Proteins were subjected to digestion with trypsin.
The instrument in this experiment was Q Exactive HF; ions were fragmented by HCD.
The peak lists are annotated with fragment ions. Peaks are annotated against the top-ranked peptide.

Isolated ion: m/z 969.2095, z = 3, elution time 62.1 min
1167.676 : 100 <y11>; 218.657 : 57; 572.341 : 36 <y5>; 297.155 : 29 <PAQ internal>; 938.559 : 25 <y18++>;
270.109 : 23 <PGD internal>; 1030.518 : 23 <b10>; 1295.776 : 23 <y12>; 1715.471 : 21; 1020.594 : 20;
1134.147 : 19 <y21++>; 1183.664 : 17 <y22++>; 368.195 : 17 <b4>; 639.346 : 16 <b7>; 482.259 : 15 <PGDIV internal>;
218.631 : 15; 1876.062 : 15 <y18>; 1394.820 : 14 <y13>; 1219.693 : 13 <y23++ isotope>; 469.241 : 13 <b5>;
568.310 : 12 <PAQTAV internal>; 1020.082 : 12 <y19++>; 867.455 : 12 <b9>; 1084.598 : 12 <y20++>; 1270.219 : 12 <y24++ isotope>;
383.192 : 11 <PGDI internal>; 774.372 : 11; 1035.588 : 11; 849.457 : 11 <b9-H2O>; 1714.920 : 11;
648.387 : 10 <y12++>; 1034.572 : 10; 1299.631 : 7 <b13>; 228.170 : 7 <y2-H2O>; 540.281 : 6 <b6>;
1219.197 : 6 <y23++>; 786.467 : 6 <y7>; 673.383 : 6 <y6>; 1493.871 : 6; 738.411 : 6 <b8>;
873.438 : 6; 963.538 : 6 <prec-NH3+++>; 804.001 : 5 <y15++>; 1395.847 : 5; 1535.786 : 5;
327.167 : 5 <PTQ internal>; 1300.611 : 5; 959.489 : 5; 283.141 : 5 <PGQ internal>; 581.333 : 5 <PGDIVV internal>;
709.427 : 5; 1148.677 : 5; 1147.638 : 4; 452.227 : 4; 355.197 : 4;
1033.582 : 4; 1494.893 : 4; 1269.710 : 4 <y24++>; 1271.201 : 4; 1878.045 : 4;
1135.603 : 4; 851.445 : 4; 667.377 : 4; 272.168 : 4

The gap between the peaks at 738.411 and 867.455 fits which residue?
Measured gap 129.044 versus residue mass 129.043: a match to glutamate (E).

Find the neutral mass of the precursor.
First m/z − 1.00728, then × 3: 2904.607 Da.

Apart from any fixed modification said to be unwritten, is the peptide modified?
No reportable modification.

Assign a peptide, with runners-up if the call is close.
1. APAQTAVVEYPGDIVVKPGQVLTPTQVK | high

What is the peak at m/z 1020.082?
The peak at m/z 1020.082 is the ion y19++, which here means the last 19 residues (YPGDIVVKPGQVLTPTQVK), charge 2+.

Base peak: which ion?
The identity of the m/z 1167.676 peak is y11: the last 11 residues (PGQVLTPTQVK), charge 1+.

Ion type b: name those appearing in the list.
b4, b5, b6, b7, b8, b9, b10 and b13.

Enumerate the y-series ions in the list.
y5, y6, y7, y11, y12, y13, y15, y18, y19, y20, y21, y22, y23 and y24.